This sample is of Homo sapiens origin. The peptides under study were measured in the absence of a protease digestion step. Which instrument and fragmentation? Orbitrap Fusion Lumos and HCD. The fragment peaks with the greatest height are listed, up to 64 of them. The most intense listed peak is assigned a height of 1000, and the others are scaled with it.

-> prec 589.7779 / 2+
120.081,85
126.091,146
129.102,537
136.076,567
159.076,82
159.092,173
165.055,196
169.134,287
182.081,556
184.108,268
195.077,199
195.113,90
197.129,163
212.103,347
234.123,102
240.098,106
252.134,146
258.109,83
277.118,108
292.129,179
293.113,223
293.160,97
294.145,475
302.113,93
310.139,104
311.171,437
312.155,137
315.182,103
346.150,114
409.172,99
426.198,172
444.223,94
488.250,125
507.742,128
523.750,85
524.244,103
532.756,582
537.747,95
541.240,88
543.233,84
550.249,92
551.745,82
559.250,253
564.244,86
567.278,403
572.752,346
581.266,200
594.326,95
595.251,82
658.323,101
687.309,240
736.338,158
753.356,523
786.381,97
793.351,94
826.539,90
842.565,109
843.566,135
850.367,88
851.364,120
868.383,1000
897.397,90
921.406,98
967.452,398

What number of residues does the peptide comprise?
Length: 9 residues.

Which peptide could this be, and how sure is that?
1) NPVDWKEQY - 0.99

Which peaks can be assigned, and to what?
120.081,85 [unknown]
126.091,146 [unknown]
129.102,537 [unknown]
136.076,567 [Imm-Y]
159.076,82 [unknown]
159.092,173 [Imm-W]
165.055,196 [unknown]
169.134,287 [PV-CO internal]
182.081,556 [y1]
184.108,268 [a2]
195.077,199 [b2-NH3]
195.113,90 [unknown]
197.129,163 [PV internal]
212.103,347 [b2]
234.123,102 [unknown]
240.098,106 [EQ-H2O internal]
252.134,146 [unknown]
258.109,83 [EQ internal]
277.118,108 [unknown]
292.129,179 [y2-H2O]
293.113,223 [y2-NH3]
293.160,97 [b3-H2O]
294.145,475 [b3-NH3]
302.113,93 [DW internal]
310.139,104 [y2]
311.171,437 [b3]
312.155,137 [PVD internal]
315.182,103 [WK internal]
346.150,114 [unknown]
409.172,99 [b4-NH3]
426.198,172 [b4]
444.223,94 [WKE internal]
488.250,125 [unknown]
507.742,128 [unknown]
523.750,85 [y8-H2O++]
524.244,103 [y8-NH3++]
532.756,582 [y8++]
537.747,95 [unknown]
541.240,88 [unknown]
543.233,84 [unknown]
550.249,92 [y4-NH3]
551.745,82 [unknown]
559.250,253 [DWKE internal]
564.244,86 [unknown]
567.278,403 [y4]
572.752,346 [unknown]
581.266,200 [prec-NH3++]
594.326,95 [unknown]
595.251,82 [b5-NH3]
658.323,101 [unknown]
687.309,240 [unknown]
736.338,158 [unknown]
753.356,523 [y5]
786.381,97 [unknown]
793.351,94 [unknown]
826.539,90 [unknown]
842.565,109 [unknown]
843.566,135 [unknown]
850.367,88 [y6-H2O]
851.364,120 [y6-NH3]
868.383,1000 [y6]
897.397,90 [unknown]
921.406,98 [unknown]
967.452,398 [y7]

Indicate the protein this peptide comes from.
Multifunctional procollagen lysine hydroxylase and glycosyltransferase LH3 (PLOD3, O60568), residues 536 to 544.

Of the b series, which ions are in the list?
b2, b3 and b4.

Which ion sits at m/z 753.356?
The annotation at m/z 753.356 is y5, which stands for the last 5 residues (WKEQY), charge 1+.